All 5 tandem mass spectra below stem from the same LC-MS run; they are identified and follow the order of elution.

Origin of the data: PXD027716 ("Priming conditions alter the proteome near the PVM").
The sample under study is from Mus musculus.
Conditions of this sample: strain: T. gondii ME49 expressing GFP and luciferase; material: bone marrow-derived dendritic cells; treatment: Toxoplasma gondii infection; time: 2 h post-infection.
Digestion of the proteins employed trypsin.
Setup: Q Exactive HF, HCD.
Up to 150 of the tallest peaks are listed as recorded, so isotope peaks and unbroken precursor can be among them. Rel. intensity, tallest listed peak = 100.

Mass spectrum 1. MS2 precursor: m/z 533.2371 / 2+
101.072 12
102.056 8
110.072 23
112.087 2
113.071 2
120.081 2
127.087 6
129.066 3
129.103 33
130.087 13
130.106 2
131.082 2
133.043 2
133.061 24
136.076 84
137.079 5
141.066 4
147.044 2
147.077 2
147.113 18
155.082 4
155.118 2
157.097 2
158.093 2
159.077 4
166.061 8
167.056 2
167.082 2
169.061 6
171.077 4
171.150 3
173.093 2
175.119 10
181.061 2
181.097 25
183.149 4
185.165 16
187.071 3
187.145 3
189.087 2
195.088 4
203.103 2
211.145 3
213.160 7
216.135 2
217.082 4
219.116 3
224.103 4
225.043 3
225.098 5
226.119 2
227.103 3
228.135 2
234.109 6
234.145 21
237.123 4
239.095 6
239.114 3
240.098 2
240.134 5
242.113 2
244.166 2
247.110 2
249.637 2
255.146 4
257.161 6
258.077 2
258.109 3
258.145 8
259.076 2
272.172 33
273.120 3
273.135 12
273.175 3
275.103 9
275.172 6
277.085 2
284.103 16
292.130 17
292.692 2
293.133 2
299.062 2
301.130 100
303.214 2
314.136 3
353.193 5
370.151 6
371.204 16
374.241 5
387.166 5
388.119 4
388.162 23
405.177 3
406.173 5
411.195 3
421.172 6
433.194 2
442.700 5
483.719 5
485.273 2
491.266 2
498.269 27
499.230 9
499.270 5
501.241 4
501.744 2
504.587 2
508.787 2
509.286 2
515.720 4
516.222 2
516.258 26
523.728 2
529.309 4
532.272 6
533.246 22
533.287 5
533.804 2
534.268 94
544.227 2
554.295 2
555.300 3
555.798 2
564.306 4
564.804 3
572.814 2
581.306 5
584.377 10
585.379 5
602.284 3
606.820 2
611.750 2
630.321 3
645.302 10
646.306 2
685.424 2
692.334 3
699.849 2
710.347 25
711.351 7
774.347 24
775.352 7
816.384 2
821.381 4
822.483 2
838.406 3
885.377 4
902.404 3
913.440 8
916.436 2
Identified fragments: y(1) at 175.119, y(2) at 272.172, y(4) at 498.269, y(4)++ at 249.637, y(5) at 645.302, y(6) at 774.347, y(7) at 902.404, b(2) at 292.130, b(3) at 421.172, y(1)-NH3 at 158.093, y(2)-NH3 at 255.146, y(5)-CH4SO at 581.306, y(6)-CH4SO at 710.347, y(7)-CH4SO at 838.406, y(7)-NH3 at 885.377, y(7)-H2O++ at 442.700, b(2)-NH3 at 275.103, precursor-CH4SO++ at 501.241, Q immonium at 101.072, E immonium at 102.056, R-NH3 immonium at 112.087, Y immonium at 136.076, Y immonium iso1 at 137.079, y(2) iso1 at 273.175, b(2) iso1 at 293.133, y(4) iso1 at 499.270, precursor-CH4SO++ iso1 at 501.744, y(5) iso1 at 646.306, y(6)-CH4SO iso1 at 711.351, y(6) iso1 at 775.352
Proposed sequence: YQEM[+15.9949]PEPR 99%
Further peaks fit a co-eluting peptide: EGTYQGHHTPIVQK (3+, m/z 532.27): y(1) at 147.113, b(2) at 187.071, y(2) at 275.172, y(3) at 374.241, y(5) at 584.377, y(6) at 685.424, y(7) at 822.483

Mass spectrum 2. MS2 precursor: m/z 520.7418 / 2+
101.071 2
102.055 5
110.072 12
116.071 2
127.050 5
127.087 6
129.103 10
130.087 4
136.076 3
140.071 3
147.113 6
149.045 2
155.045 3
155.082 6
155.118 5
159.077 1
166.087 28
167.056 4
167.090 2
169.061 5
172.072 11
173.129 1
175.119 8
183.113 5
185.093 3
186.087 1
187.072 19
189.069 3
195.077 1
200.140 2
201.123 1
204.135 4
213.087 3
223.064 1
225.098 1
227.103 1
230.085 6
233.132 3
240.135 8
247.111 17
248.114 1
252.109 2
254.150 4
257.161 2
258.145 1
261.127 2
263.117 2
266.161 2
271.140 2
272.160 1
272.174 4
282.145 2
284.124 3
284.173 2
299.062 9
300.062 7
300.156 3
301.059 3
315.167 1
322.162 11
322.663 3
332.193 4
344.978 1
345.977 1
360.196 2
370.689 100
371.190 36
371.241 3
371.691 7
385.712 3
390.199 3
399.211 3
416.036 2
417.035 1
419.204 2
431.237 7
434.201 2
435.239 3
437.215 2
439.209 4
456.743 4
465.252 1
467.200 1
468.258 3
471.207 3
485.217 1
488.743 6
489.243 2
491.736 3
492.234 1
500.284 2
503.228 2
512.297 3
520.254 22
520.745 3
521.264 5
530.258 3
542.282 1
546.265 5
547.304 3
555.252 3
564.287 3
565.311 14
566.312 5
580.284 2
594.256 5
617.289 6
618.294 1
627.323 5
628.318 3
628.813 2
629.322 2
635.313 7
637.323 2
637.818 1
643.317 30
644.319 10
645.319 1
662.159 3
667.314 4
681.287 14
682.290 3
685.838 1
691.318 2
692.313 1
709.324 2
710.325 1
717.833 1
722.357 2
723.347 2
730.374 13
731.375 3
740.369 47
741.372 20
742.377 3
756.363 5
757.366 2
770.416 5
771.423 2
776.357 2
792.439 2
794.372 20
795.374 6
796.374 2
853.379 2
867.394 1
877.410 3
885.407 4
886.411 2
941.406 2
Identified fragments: y(1) at 147.113, y(2) at 204.135, y(4) at 390.199, y(6) at 594.256, y(7) at 681.287, y(8) at 794.372, y(9) at 941.406, y(9)++ at 471.207, b(2) at 247.111, b(3) at 360.196, y(1)-H2O at 129.103, y(1)-NH3 at 130.087, y(3)-H2O at 315.167, y(6)-CH4SO at 530.258, y(7)-CH4SO at 617.289, y(8)-CH4SO at 730.374, y(8)-H2O at 776.357, y(9)-CH4SO at 877.410, y(9)-CH4SO++ at 439.209, b(2)-CH4SO at 183.113, precursor-CH4SO++ at 488.743, precursor++ at 520.745, E immonium at 102.055, b(2) iso1 at 248.114, precursor-CH4SO++ iso1 at 489.243, y(7)-CH4SO iso1 at 618.294, y(7) iso1 at 682.290, y(8)-CH4SO iso1 at 731.375, y(8) iso1 at 795.374, y(8) iso2 at 796.374
Proposed sequence: VM[+15.9949]LSGM[+15.9949]GEGK 90%

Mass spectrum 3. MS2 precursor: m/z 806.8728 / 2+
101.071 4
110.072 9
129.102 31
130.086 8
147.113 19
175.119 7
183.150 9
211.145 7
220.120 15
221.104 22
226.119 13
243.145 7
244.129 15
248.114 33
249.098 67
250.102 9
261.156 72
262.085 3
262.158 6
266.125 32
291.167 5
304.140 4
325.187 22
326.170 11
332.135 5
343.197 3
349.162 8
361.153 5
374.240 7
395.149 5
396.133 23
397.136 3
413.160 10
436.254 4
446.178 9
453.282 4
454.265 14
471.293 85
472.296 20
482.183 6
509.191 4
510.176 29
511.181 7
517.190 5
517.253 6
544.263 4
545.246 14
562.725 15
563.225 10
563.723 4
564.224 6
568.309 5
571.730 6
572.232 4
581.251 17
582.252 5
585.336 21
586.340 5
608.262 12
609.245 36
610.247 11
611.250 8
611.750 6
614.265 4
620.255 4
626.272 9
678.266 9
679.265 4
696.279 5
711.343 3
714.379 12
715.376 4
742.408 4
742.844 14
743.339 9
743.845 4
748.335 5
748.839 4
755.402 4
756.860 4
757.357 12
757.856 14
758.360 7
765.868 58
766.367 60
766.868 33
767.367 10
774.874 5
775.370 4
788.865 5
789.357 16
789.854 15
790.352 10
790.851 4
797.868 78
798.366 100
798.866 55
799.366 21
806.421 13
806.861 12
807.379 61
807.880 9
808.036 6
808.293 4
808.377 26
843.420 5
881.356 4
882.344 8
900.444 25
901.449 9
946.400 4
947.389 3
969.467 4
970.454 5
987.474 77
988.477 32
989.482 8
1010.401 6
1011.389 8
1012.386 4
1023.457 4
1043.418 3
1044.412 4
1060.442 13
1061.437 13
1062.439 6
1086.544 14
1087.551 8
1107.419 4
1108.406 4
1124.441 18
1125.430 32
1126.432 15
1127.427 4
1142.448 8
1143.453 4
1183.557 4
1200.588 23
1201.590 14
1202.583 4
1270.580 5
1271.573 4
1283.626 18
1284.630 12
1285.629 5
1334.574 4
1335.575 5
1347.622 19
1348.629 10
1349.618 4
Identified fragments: y(1) at 147.113, y(2) at 261.156, y(3) at 374.240, y(4) at 471.293, y(5) at 585.336, y(6) at 714.379, y(7) at 843.420, y(8) at 900.444, y(9) at 987.474, y(10) at 1086.544, y(11) at 1200.588, y(12) at 1347.622, y(13)++ at 742.844, b(2) at 266.125, b(3) at 413.160, b(5) at 626.272, b(10) at 1142.448, b(10)++ at 571.730, b(11)++ at 620.255, y(1)-H2O at 129.102, y(1)-NH3 at 130.086, y(2)-H2O at 243.145, y(2)-NH3 at 244.129, y(4)-H2O at 453.282, y(4)-NH3 at 454.265, y(5)-NH3 at 568.309, y(9)-H2O at 969.467, y(9)-NH3 at 970.454, y(11)-NH3 at 1183.557, y(12)-CH4SO at 1283.626, b(2)-H2O at 248.114, b(2)-NH3 at 249.098, b(3)-CH4SO at 349.162, b(3)-H2O at 395.149, b(3)-NH3 at 396.133, b(4)-H2O at 509.191, b(4)-NH3 at 510.176, b(5)-H2O at 608.262, b(5)-NH3 at 609.245, b(6)-NH3 at 696.279, b(8)-H2O at 881.356, b(8)-NH3 at 882.344, b(9)-H2O at 1010.401, b(9)-NH3 at 1011.389, b(10)-H2O at 1124.441, b(10)-NH3 at 1125.430, b(10)-H2O++ at 562.725, b(12)-H2O at 1334.574, b(12)-NH3 at 1335.575, a(1) at 101.071, precursor-CH4SO++ at 774.874, precursor-H2O++ at 797.868, precursor-NH3++ at 798.366, PL-CO internal at 183.150, PL internal at 211.145, M[+15.9949]N internal at 262.085, NPL internal at 325.187, M[+15.9949]NV internal at 361.153, H immonium at 110.072, b(2)-NH3 iso1 at 250.102, y(2) iso1 at 262.158, b(3)-NH3 iso1 at 397.136, y(4) iso1 at 472.296, b(4)-NH3 iso1 at 511.181, b(10)-H2O++ iso1 at 563.225, b(10)-H2O++ iso2 at 563.723, b(10)++ iso1 at 572.232, y(5) iso1 at 586.340, b(5)-NH3 iso1 at 610.247, b(5)-NH3 iso2 at 611.250, y(6) iso1 at 715.376, y(13)++ iso1 at 743.339, y(13)++ iso2 at 743.845, precursor-CH4SO++ iso1 at 775.370, precursor-NH3++ iso1 at 798.866, precursor-NH3++ iso2 at 799.366, y(8) iso1 at 901.449, y(9) iso1 at 988.477, y(9) iso2 at 989.482, b(9)-NH3 iso1 at 1012.386, y(10) iso1 at 1087.551, b(10)-NH3 iso1 at 1126.432, b(10)-NH3 iso2 at 1127.427, b(10) iso1 at 1143.453, y(11) iso1 at 1201.590, y(11) iso2 at 1202.583, y(12)-CH4SO iso1 at 1284.630, y(12)-CH4SO iso2 at 1285.629, y(12) iso1 at 1348.629
Proposed sequence: QHM[+15.9949]NVSGEENPLNK 99%

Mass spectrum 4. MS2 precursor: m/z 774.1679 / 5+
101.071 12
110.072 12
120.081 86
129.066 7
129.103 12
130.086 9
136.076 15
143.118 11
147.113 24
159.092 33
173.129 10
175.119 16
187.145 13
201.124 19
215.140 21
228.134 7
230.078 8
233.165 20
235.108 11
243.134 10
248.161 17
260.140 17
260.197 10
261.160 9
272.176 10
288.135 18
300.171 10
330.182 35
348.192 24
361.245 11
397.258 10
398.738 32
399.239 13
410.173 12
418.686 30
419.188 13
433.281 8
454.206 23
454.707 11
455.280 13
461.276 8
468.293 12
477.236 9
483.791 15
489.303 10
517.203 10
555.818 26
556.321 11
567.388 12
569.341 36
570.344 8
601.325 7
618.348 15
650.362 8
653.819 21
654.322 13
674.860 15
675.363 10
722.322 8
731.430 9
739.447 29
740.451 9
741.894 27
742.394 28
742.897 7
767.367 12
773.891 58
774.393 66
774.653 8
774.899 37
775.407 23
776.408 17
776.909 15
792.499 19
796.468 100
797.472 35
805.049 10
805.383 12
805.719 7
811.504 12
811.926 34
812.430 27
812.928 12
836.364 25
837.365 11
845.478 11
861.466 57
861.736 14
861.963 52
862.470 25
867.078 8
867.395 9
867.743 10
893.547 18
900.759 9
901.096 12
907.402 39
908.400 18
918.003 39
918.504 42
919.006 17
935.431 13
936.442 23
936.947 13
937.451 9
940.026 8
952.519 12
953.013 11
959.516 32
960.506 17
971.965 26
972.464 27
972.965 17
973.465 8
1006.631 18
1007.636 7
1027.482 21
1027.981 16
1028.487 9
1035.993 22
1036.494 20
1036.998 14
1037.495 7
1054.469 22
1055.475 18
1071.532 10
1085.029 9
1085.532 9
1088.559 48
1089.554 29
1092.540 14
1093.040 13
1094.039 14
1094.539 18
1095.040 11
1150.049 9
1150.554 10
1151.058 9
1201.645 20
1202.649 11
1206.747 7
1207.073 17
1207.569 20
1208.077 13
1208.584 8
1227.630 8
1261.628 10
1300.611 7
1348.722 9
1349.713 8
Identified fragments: y(1) at 175.119, y(7) at 935.431, y(10) at 1261.628, y(15)++ at 936.442, y(16)++ at 971.965, y(17)++ at 1035.993, y(18)++ at 1092.540, y(19)++ at 1150.049, y(20)++ at 1207.073, y(20)+++ at 805.049, y(21)+++ at 867.078, y(22)+++ at 900.759, b(7) at 722.322, b(8) at 836.364, b(8)++ at 418.686, b(9) at 907.402, b(9)++ at 454.206, b(10) at 1054.469, y(17)-NH3++ at 1027.482, b(8)-NH3++ at 410.173, TWND internal at 517.203, Q immonium at 101.071, H immonium at 110.072, F immonium at 120.081, W immonium at 159.092, b(8)++ iso1 at 419.188, b(9)++ iso1 at 454.707, y(20)+++ iso1 at 805.383, y(20)+++ iso2 at 805.719, b(8) iso1 at 837.365, y(22)+++ iso1 at 901.096, b(9) iso1 at 908.400, y(15)++ iso1 at 936.947, y(15)++ iso2 at 937.451, y(16)++ iso1 at 972.464, y(16)++ iso2 at 972.965, y(16)++ iso3 at 973.465, y(17)-NH3++ iso1 at 1027.981, y(17)-NH3++ iso2 at 1028.487, y(17)++ iso1 at 1036.494, y(17)++ iso2 at 1036.998, y(17)++ iso3 at 1037.495, b(10) iso1 at 1055.475, y(18)++ iso1 at 1093.040, y(19)++ iso1 at 1150.554, y(19)++ iso2 at 1151.058, y(20)++ iso1 at 1207.569, y(20)++ iso2 at 1208.077, y(20)++ iso3 at 1208.584
Proposed sequence: AQAHAENNAFITWNDIQAC[+57.0215]VDHVNLVVHEEHER 90%

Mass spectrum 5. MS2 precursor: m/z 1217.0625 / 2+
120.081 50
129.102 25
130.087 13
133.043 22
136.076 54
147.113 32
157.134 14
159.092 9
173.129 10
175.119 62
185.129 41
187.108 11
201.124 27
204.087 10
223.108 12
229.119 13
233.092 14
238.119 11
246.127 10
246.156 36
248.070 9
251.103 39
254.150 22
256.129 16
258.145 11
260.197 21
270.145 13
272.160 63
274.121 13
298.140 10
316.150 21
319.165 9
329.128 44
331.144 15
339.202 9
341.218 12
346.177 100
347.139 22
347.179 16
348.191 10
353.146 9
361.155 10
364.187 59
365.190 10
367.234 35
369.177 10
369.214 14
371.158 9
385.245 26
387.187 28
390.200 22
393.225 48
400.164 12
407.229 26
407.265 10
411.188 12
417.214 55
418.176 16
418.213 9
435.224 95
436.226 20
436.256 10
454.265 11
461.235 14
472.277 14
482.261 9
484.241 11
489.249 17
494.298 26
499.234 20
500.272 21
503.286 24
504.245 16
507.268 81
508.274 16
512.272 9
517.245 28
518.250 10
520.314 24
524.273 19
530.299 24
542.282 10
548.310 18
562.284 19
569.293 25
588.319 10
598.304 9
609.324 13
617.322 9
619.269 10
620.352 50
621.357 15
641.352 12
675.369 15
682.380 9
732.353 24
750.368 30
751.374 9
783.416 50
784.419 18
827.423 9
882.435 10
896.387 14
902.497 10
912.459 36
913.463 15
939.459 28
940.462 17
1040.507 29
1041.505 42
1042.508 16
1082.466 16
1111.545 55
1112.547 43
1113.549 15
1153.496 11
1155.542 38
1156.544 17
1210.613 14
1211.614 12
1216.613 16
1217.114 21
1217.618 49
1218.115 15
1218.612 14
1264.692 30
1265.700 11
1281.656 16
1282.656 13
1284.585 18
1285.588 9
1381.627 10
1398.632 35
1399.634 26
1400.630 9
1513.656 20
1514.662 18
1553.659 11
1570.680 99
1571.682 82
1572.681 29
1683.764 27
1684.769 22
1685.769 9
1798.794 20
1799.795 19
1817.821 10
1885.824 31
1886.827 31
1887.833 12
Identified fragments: y(1) at 175.119, y(2) at 246.156, y(3) at 393.225, y(4) at 507.268, y(5) at 620.352, y(6) at 783.416, y(7) at 912.459, y(8) at 1041.505, y(9) at 1155.542, y(10) at 1284.585, y(11) at 1398.632, y(12) at 1513.656, y(13) at 1570.680, y(14) at 1683.764, y(15) at 1798.794, y(16) at 1885.824, b(2) at 251.103, b(3) at 364.187, b(4) at 435.224, b(5) at 548.310, b(7) at 750.368, y(13)-NH3 at 1553.659, b(2)-H2O at 233.092, b(3)-H2O at 346.177, b(4)-H2O at 417.214, b(5)-H2O at 530.299, b(7)-H2O at 732.353, a(2) at 223.108, a(4) at 407.229, a(5) at 520.314, IA-CO internal at 157.134, SI-CO internal at 173.129, IA internal at 185.129, SI internal at 201.124, DI internal at 229.119, SIA-H2O internal at 254.150, SIA internal at 272.160, LSD-H2O internal at 298.140, LSD internal at 316.150, SIAL internal at 385.245, ALSD internal at 387.187, F immonium at 120.081, Y immonium at 136.076, b(3)-H2O iso1 at 347.179, b(3) iso1 at 365.190, b(4) iso1 at 436.226, y(4) iso1 at 508.274, y(5) iso1 at 621.357, b(7) iso1 at 751.374, y(6) iso1 at 784.419, y(7) iso1 at 913.463, y(8) iso1 at 1042.508, y(9) iso1 at 1156.544, y(10) iso1 at 1285.588, y(11) iso1 at 1399.634, y(11) iso2 at 1400.630, y(12) iso1 at 1514.662, y(13) iso1 at 1571.682, y(13) iso2 at 1572.681, y(14) iso1 at 1684.769, y(14) iso2 at 1685.769, y(15) iso1 at 1799.795, y(16) iso1 at 1886.827, y(16) iso2 at 1887.833
Proposed sequence: YSIALSDIGDNENEEYLNFAR 99%